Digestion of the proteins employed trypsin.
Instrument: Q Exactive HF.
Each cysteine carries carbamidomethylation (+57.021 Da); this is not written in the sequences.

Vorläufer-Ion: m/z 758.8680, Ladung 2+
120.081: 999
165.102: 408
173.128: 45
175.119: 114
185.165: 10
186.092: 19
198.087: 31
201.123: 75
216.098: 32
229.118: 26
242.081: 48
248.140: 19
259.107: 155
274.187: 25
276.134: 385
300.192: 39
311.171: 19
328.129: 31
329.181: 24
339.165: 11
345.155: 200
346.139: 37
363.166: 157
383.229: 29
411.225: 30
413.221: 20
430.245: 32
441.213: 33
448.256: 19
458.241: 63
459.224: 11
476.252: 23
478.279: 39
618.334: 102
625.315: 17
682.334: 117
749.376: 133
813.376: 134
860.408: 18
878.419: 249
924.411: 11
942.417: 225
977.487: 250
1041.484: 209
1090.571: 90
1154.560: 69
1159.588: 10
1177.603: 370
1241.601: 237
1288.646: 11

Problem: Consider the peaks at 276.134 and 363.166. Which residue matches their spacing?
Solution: Here the gap is 87.032, a match for serine (S) with its residue mass of 87.032.

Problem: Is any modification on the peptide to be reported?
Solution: Yes, this peptide has oxidation on M9.

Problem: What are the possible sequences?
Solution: FQSLVEMGM[Oxidation]GFVR
Estimated confidence: secure, 99%

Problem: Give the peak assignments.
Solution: immonium F 120.081, SL-CO internal 173.128, y1 175.119, QS-H2O internal 198.087, SL internal 201.123, QS internal 216.098, VE internal 229.118, a2 248.140, b2-NH3 259.107, y2 274.187, b2 276.134, SLV internal 300.192, QSL-H2O internal 311.171, QSL internal 329.181, b3-H2O 345.155, b3-NH3 346.139, b3 363.166, a4 448.256, b4-H2O 458.241, b4-NH3 459.224, b4 476.252, y4 478.279, y6-CH4SO 618.334, y5 625.315, y6 682.334, y7-CH4SO 749.376, y7 813.376, y8-CH4SO 878.419, y8-H2O 924.411, y8 942.417, y9-CH4SO 977.487, y9 1041.484, y10-CH4SO 1090.571, y10 1154.560, y11-CH4SO 1177.603, y11 1241.601

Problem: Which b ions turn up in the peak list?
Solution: b2, b3 and b4.

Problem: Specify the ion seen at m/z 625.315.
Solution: m/z 625.315, ion y5, the last 5 residues (MGFVR), charge 1+.

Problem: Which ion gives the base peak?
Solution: The ion at m/z 120.081 is immonium F, corresponding to the immonium ion of phenylalanine.

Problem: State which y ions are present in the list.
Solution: y1, y2, y4, y5, y6, y7, y8, y9, y10 and y11.